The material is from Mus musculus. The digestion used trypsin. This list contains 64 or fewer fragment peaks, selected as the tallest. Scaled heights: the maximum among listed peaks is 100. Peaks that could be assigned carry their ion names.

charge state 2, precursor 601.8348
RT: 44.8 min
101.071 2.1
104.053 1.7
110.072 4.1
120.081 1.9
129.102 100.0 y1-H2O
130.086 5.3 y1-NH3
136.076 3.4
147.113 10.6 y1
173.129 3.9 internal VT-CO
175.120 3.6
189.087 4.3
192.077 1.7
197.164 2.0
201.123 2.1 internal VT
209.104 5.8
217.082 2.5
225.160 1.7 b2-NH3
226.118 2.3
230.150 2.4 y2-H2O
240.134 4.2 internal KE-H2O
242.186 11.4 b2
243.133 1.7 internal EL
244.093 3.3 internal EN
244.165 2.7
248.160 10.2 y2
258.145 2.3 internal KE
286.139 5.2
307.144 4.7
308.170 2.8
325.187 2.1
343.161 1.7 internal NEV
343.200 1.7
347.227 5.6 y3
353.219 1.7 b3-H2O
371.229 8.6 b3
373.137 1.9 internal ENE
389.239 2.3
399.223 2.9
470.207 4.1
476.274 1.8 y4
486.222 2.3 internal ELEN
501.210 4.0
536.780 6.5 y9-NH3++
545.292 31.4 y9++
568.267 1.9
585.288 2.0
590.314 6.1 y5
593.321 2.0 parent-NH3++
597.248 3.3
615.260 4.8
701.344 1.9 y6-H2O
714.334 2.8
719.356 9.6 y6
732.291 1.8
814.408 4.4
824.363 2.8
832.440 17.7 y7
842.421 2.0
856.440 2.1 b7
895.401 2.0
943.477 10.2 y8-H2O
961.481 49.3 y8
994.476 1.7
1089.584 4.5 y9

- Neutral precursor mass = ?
  1201.655 Da, i.e. (m/z − 1.00728) × 2.

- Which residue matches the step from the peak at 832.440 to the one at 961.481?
  A difference of 129.041 is observed; it matches glutamate (E), residue mass 129.043.

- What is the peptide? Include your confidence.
  #1 IKELENEVTK	99%

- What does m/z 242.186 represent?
  The signal at m/z 242.186 is annotated b2: the first 2 residues (IK), charge 1+.

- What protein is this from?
  Bone marrow stromal antigen 2 (Bst2, Q8R2Q8), residues 121 to 130.